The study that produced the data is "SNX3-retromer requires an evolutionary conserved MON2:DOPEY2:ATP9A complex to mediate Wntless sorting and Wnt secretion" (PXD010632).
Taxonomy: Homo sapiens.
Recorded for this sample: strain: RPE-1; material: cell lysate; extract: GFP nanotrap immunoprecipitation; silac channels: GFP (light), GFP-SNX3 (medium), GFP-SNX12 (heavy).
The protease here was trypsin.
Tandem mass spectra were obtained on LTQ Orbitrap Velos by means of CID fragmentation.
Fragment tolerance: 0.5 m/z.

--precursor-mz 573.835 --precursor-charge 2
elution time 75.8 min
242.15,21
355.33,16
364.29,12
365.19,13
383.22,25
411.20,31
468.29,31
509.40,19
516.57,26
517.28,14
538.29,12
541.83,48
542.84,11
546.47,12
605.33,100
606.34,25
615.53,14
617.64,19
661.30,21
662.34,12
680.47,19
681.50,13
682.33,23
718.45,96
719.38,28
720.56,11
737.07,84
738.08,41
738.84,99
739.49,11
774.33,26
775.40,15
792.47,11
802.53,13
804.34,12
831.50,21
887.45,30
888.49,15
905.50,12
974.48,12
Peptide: EGEIIHLISK[+8.0142]
Posterior probability: 0.99
Calculated monoisotopic mass: 1145.6536 Da | Explained intensity: 50% | Backbone bonds with an ion: 7 of 9 | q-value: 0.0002 | Protein match: CD2-associated protein (CD2AP, Q9Y5K6) | Protein positions: 292-301 | Organism: Homo sapiens | Order taken from the database: G2-E3, S9-K10
Fragment ions:
- y2, 242.15
- y3, 355.33
- b4-18, 411.20
- y4, 468.29
- y9^2, 509.40
- y5, 605.33
- y5 isotope, 606.34
- b6-18, 661.30
- b6-18 isotope, 662.34
- y6, 718.45
- y6 isotope, 719.38
- b7-18, 774.33
- b7-18 isotope, 775.40
- b7, 792.47
- y7, 831.50
- b8-18, 887.45
- b8-18 isotope, 888.49
- b8, 905.50
- b9-18, 974.48